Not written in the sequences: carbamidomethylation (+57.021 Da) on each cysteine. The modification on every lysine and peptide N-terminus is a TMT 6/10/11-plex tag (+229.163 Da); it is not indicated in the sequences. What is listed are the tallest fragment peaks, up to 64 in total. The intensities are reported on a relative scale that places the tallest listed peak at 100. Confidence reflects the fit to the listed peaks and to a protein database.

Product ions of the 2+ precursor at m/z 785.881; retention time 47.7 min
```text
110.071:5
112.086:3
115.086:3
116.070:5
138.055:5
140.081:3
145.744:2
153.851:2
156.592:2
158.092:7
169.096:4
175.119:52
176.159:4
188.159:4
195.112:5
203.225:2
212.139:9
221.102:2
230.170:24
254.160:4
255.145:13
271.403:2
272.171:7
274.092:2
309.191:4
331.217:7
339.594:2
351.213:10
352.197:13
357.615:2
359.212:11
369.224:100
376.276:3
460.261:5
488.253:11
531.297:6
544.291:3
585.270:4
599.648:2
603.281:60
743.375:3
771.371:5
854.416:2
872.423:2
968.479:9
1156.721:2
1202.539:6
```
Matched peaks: y1 +R = 175.119; y2 +P = 272.171; y3 +P = 369.224; y10 = 968.479; b1 +E = 359.212; b2 +E = 488.253; b3 +D = 603.281; b5 +PA = 771.371; b6 +T = 872.423; b10 = 1202.539; y1-NH3 = 158.092; y2-H2O = 254.160; y2-NH3 = 255.145; y3-H2O = 351.213; y3-NH3 = 352.197; b3-H2O = 585.270; b6-H2O = 854.416; a1 = 331.217; a2 = 460.261; a5 = 743.375; PA internal = 169.096; PP internal = 195.112; Imm-R-NH3 = 112.086; whole tag = 230.170
Match: EEDPATGTGDPPR
Certainty: near certain
Not ruled out: none close
Modified residues: only the fixed ones; Molecular formula: C62[13C]4H104N17[15N]O26; Share of listed intensity explained: 83%; Backbone bonds with an ion: 8 of 12; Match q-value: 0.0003; Protein match: Ubiquitin carboxyl-terminal hydrolase 5 (USP5, P45974); Position in protein: 81-93; Taxon: Homo sapiens; Neutral mass: 1569.747 Da; Order taken from the database: P4-A5, G7-D10

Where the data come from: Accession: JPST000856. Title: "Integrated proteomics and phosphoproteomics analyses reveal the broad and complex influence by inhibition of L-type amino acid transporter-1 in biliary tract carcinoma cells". The sample was taken from Homo sapiens. Conditions of this sample: strain: KKU-100; material: biliary tract cancer cells; extract: whole proteome. Cleaved with trypsin. Instrument for these spectra: Q Exactive.